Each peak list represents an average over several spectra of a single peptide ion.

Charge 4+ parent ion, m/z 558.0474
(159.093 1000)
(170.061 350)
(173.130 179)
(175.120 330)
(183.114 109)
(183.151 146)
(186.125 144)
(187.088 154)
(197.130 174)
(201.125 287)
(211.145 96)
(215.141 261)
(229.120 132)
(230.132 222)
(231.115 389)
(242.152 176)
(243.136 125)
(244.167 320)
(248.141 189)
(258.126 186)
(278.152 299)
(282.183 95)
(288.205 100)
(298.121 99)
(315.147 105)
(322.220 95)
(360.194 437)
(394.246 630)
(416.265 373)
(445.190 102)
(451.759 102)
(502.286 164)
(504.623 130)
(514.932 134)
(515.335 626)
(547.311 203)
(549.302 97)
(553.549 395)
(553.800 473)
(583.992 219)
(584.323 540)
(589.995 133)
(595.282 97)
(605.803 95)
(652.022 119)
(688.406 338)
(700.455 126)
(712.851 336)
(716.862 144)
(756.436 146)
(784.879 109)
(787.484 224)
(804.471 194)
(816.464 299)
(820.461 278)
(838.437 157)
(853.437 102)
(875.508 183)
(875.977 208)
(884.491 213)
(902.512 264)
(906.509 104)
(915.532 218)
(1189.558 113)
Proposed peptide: QFWQQARPWVDSGKVQLR
Confidence in the match: 0.99
Monoisotopic mass: 2228.1603 Da | Backbone bonds with an ion: 12 of 17 | From protein: Thiol:disulfide interchange protein DsbG (dsbG, P77202) | Position in protein: 131-148 | Organism: Escherichia coli
Fragment assignments: {"W immonium": 159.09, "y7^2": 394.25, "y4": 515.34, "prec-NH3^4": 553.80, "prec-H2O^4": 553.55, "y3": 416.27, "b11-H2O^2": 712.85, "y1": 175.12, "y14^2": 820.46, "y8": 902.51, "y7": 787.48, "y15^2": 884.49, "y15-NH3^2": 875.98, "y14^3": 547.31, "a2": 248.14, "b2-H2O": 258.13, "internal-QL": 242.15, "y13^2": 756.44, "internal-GK": 186.13, "y15^3": 590.00, "y13^3": 504.62, "y6": 700.46, "y16^3": 652.02, "b13-H2O^2": 784.88, "internal-WQ": 315.15, "y8^2": 451.76, "b3-NH3": 445.19, "y2": 288.21, "y5^2": 322.22, "b9-H2O^2": 605.80}

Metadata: The sample was taken from Escherichia coli. How were the ions fragmented? By HCD.